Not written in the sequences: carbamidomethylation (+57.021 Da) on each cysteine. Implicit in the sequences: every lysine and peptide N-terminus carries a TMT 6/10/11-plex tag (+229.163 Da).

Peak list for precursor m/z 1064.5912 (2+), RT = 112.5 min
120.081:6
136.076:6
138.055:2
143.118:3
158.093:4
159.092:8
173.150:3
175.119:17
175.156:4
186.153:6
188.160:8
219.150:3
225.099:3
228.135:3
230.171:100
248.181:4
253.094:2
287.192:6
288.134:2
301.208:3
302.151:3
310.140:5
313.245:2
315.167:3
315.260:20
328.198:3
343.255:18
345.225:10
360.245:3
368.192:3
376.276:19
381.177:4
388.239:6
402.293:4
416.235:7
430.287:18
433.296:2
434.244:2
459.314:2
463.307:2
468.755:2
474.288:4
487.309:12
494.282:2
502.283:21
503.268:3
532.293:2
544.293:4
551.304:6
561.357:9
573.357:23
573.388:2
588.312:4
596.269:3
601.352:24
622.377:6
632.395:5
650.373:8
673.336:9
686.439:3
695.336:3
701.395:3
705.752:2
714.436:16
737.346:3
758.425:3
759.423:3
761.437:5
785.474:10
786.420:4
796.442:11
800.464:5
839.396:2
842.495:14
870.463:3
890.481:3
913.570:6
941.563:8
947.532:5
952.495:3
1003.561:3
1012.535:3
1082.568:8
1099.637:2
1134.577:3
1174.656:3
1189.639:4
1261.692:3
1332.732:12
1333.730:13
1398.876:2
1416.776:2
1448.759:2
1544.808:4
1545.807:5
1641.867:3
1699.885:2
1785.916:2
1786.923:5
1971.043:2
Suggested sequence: LSGPPDASGAVFVLGGEGLR
Posterior probability: 99%
Other contenders: none
Cleavages seen: 14 of 19 | From protein: Chronophin (Pdxp, P60487) | Observed mass: 2127.168 Da | Order not fixed by the main ion series: P5-D6, G9-A10, G15-E17, G18-L19
Interpreted peaks: 120.08: imm(F); 158.09: y1-NH3; 175.12: y1; 228.14: internal GAV; 230.17: whole tag; 310.14: internal PPD; 315.17: internal SGAV; 315.26: a1; 328.20: y3-NH3; 343.26: b1; 345.23: y3; 381.18: internal PPDA; 402.29: a2; 430.29: b2; 459.31: a3; 487.31: b3; 588.31: y6; 701.40: y7; 796.44: b6; 800.46: y8; 947.53: y9; 1082.57: b10; 1099.64: y11-H2O; 1174.66: y12; 1261.69: y13; 1332.73: y14; 1333.73: y14 isotope; 1544.81: y16; 1545.81: y16 isotope; 1641.87: y17; 1785.92: y19; 1786.92: y19 isotope

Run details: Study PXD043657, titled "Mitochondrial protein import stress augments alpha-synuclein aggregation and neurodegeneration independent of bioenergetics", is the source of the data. This sample is of Mus musculus origin. Conditions of this sample: material: spinal cord, Triton X-100 insoluble fraction; extract: 0.5% Triton X-100 insoluble fraction. The digesting enzyme was trypsin. The spectra were recorded on Orbitrap Fusion Lumos.